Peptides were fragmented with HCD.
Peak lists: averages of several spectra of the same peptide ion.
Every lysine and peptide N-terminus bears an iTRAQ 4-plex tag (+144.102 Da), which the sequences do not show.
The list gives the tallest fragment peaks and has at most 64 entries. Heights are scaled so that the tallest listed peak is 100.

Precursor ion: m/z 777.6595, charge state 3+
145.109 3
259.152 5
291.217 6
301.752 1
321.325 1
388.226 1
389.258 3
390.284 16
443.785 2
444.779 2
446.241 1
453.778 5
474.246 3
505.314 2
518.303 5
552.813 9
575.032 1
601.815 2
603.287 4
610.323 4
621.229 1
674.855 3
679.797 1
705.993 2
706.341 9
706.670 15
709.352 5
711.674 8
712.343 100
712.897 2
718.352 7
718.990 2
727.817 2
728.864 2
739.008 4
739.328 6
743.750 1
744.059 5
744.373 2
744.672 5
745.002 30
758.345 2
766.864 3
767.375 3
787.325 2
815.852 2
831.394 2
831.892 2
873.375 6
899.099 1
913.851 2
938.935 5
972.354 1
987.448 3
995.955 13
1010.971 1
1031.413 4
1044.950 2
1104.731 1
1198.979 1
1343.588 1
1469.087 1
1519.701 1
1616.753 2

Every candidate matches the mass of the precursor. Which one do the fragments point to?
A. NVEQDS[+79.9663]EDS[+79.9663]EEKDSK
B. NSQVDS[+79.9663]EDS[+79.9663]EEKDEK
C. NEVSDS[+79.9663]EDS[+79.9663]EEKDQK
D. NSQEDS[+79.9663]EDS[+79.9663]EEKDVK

D, which is NSQEDS[+79.9663]EDS[+79.9663]EEKDVK.

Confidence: near certain
Annotation: intact tag 145.109 | b(1) 259.152 | y(1) 291.217 | y(4)++ 389.258 | y(2) 390.284 | y(5)-H2O++ 444.779 | a(3) 446.241 | y(5)++ 453.778 | b(3) 474.246 | y(3) 505.314 | y(6)++ 518.303 | y(7)-H3PO4++ 552.813 | y(7)++ 601.815 | b(4) 603.287 | y(8)-H3PO4++ 610.323 | y(9)-H3PO4++ 674.855 | precursor-H3PO4+++ 745.002 | y(10)-H3PO4++ 758.345 | b(6)-H3PO4 787.325 | y(11)-H3PO4++ 815.852 | b(12)++ 913.851 | b(8)-H3PO4 1031.413